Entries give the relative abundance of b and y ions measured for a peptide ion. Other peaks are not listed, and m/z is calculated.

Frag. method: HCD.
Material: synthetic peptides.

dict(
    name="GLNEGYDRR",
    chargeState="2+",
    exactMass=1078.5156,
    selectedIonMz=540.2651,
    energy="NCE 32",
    Mz=np.array([171.113, 175.119, 285.156, 305.159, 331.220, 333.670, 398.191, 414.198, 446.247, 453.209, 455.212, 471.220, 511.754, 609.310, 634.283, 666.332, 749.310, 795.374, 905.411, 909.417]),
    int=np.array([200, 420, 180, 20, 1000, 550, 90, 90, 20, 10, 340, 40, 80, 10, 30, 90, 120, 30, 100, 40]),
    ion=["b2", "y1", "b3", "y4++", "y2", "y5++", "y6++", "b4", "y3", "b8++", "y7++", "b5", "y8++", "y4", "b6", "y5", "b7", "y6", "b8", "y7"]
)

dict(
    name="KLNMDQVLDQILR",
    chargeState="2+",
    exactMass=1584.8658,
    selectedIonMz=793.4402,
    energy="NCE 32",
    Mz=np.array([175.119, 242.186, 288.203, 356.229, 401.287, 487.270, 529.346, 602.297, 644.373, 672.851, 729.393, 730.355, 757.457, 829.424, 856.525, 942.508, 984.584, 1057.535, 1099.611, 1185.593, 1230.651, 1298.677, 1344.694, 1411.761, 1457.778]),
    int=np.array([468, 234, 182, 156, 117, 117, 896, 351, 416, 13, 39, 65, 727, 143, 468, 78, 662, 208, 779, 52, 442, 39, 1000, 26, 403]),
    ion=["y1", "b2", "y2", "b3", "y3", "b4", "y4", "b5", "y5", "y11++", "y12++", "b6", "y6", "b7", "y7", "b8", "y8", "b9", "y9", "b10", "y10", "b11", "y11", "b12", "y12"]
)

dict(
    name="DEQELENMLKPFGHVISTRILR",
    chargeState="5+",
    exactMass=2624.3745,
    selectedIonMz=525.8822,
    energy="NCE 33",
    Mz=np.array([175.119, 245.077, 288.203, 365.565, 373.135, 373.238, 384.572, 429.780, 465.945, 479.314, 502.178, 508.644, 546.339, 547.843, 576.354, 590.019, 628.033, 649.888, 671.047, 698.415, 708.742, 751.756, 762.462, 819.004, 941.546]),
    int=np.array([170, 150, 20, 60, 30, 20, 30, 140, 300, 150, 20, 150, 30, 30, 140, 90, 240, 100, 160, 1000, 80, 30, 130, 60, 20]),
    ion=["y1", "b2", "y2", "y9+++", "b3", "y6++", "y10+++", "y7++", "y12+++", "y8++", "b4", "y13+++", "y14+++", "y9++", "y10++", "y15+++", "y16+++", "y11++", "y17+++", "y12++", "y18+++", "y19+++", "y13++", "y14++", "y16++"]
)

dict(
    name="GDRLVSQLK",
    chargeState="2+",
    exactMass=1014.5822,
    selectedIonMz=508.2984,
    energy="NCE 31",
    Mz=np.array([147.113, 173.056, 260.197, 271.158, 314.674, 329.157, 378.704, 388.255, 422.274, 435.246, 442.241, 475.287, 541.309, 574.356, 628.341, 687.440, 756.400, 869.484]),
    int=np.array([640, 20, 300, 30, 30, 70, 60, 20, 310, 20, 50, 160, 280, 60, 190, 70, 1000, 460]),
    ion=["y1", "b2", "y2", "b5++", "b6++", "b3", "b7++", "y3", "y7++", "b8++", "b4", "y4", "b5", "y5", "b6", "y6", "b7", "b8"]
)

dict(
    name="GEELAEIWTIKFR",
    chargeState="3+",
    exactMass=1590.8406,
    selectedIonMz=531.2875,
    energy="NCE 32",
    Mz=np.array([175.119, 187.071, 316.114, 322.187, 332.711, 425.750, 429.198, 450.282, 482.292, 546.814, 563.366, 582.332, 638.874, 664.414, 703.396, 850.493, 963.577, 1092.620, 1163.657]),
    int=np.array([100, 900, 340, 140, 60, 370, 30, 240, 390, 350, 250, 780, 310, 720, 220, 1000, 300, 150, 140]),
    ion=["y1", "b2", "b3", "y2", "y5++", "y6++", "b4", "y3", "y7++", "y8++", "y4", "y9++", "y10++", "y5", "y11++", "y6", "y7", "y8", "y9"]
)

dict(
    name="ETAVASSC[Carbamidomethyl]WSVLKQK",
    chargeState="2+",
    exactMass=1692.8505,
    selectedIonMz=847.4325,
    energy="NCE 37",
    Mz=np.array([147.113, 231.098, 275.171, 302.135, 401.203, 403.266, 472.240, 516.350, 524.784, 568.300, 611.816, 615.419, 647.335, 696.869, 702.451, 888.530, 1048.561, 1135.593, 1222.625, 1293.662, 1392.730]),
    int=np.array([175, 270, 333, 1000, 238, 619, 95, 651, 32, 32, 48, 222, 127, 32, 428, 270, 222, 238, 540, 571, 79]),
    ion=["y1", "b2", "y2", "b3", "b4", "y3", "b5", "y4", "y8++", "y9++", "y10++", "y5", "y11++", "y12++", "y6", "y7", "y8", "y9", "y10", "y11", "y12"]
)

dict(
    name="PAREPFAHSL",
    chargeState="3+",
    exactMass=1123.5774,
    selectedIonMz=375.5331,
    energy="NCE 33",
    Mz=np.array([110.071, 132.102, 163.103, 169.097, 219.134, 227.624, 276.150, 325.198, 349.685, 356.193, 385.203, 427.230, 453.733, 454.241, 497.249, 514.270, 551.294, 671.351, 698.362, 769.399]),
    int=np.array([1000, 150, 40, 20, 130, 100, 60, 50, 50, 60, 40, 40, 10, 160, 30, 40, 20, 30, 100, 300]),
    ion=["imm H", "y1", "b3++", "b2", "y2", "b4++", "b5++", "b3", "b6++", "y3", "b7++", "y4", "b8++", "b4", "b9++", "y9++", "b5", "y6", "b6", "b7"]
)

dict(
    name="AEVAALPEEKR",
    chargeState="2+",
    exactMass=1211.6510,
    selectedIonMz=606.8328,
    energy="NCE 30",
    Mz=np.array([175.119, 201.087, 300.155, 303.214, 329.680, 371.193, 386.222, 421.740, 432.257, 442.230, 457.259, 506.793, 555.314, 561.299, 571.314, 658.352, 771.436, 842.473, 913.510, 1012.579]),
    int=np.array([90, 500, 320, 100, 70, 200, 40, 50, 30, 210, 140, 220, 60, 20, 30, 1000, 300, 350, 390, 120]),
    ion=["y1", "b2", "b3", "y2", "y5++", "b4", "y6++", "y7++", "y3", "b5", "y8++", "y9++", "b6", "y4", "y10++", "y5", "y6", "y7", "y8", "y9"]
)